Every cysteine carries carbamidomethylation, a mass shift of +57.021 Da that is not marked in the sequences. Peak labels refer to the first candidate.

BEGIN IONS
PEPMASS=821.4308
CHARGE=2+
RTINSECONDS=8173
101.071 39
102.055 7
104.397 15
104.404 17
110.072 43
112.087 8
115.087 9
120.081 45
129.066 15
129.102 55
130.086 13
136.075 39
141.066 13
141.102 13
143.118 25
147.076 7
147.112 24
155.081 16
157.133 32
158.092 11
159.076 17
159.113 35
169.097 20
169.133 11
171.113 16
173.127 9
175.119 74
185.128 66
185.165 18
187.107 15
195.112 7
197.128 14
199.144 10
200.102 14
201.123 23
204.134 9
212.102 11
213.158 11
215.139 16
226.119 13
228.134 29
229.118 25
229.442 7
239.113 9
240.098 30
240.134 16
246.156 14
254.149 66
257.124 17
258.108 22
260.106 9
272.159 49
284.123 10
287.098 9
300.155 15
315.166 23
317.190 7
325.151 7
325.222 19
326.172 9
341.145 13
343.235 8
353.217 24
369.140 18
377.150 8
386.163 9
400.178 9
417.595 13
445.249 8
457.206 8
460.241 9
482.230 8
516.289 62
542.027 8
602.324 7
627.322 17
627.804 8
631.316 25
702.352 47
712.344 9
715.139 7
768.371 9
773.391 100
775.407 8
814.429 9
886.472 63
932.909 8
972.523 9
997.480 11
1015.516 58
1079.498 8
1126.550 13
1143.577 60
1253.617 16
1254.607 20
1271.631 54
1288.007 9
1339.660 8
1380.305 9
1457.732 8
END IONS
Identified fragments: y8 773.391; y1 175.119; b3-H2O 254.149; b2 185.128; y9 886.472; y5 516.289; y11 1143.577; y10 1015.516; y12 1271.631; b3 272.159; y7 702.352; Q immonium 101.071; SV-CO internal 159.113; a2 157.133; QE-H2O internal 240.098; VQ internal 228.134; y6 631.316; b4-H2O 353.217; SVQ internal 315.166; QE internal 258.108; y12-NH3 1254.607; SV-H2O internal 169.097; AS internal 159.076; QQ internal 257.124; y12-H2O 1253.617; SV internal 187.107; y2 246.156; AQ internal 200.102; AS-H2O internal 141.066; y11-NH3 1126.550; y1-NH3 158.092; y14 1457.732; y12-NH3++ 627.804; R-NH3 immonium 112.087; y4 445.249; y3 317.190; E immonium 102.055
Proposed peptide: IASVQQEIAADAQAAR (prob. 0.99)
Modifications: none; Formula: C68H116N22O25; Calculated monoisotopic mass: 1640.8482 Da; Error: -0.7 ppm; Explained intensity: 57%; Bond coverage: 14 of 15; Protein: ABC transporter, ATP-binding protein YheS (L490_1987, A0ABR4RCH1); Protein positions: 66-81; Observed mass: 1640.847 Da; Residues whose order the peaks leave open: I1-A2

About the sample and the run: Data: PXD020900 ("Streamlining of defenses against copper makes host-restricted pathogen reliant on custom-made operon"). The sample was prepared from Bordetella bronchiseptica. Experimental condition: material: cells; medium: Stainer-Scholte medium. Protease: trypsin. Acquisition instrument: Q Exactive.